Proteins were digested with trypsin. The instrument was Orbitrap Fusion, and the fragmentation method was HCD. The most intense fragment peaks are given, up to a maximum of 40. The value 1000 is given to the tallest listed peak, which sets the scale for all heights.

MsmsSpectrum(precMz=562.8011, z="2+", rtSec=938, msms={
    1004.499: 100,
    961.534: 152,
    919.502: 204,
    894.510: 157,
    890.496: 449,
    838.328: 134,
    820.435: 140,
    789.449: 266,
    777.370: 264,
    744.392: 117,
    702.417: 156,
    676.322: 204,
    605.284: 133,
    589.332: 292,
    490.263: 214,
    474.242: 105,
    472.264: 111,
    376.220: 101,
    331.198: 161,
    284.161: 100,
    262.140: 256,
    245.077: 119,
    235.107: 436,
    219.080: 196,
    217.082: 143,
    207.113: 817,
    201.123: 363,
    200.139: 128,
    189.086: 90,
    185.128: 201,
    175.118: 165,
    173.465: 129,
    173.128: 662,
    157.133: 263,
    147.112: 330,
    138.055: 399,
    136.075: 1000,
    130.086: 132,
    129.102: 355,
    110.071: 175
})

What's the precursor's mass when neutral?
First m/z − 1.00728, then × 2: 1123.588 Da.

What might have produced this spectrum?
YATSLVNTQK - almost certain, 99%

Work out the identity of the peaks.
y1-H2O 129.102, y1-NH3 130.086, Y immonium 136.075, y1 147.112, internal SL-CO 173.128, internal TS 189.086, internal SL 201.123, a2 207.113, b2 235.107, y3 376.220, y9-H2O 2+ 472.264, y4 490.263, y5 589.332, y6 702.417, y7 789.449, y8 890.496, y9 961.534

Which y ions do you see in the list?
y1, y3, y4, y5, y6, y7, y8 and y9.

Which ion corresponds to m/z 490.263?
The peak at m/z 490.263 is assigned to y4, which represents the last 4 residues (NTQK), charge 1+.

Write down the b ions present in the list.
b2.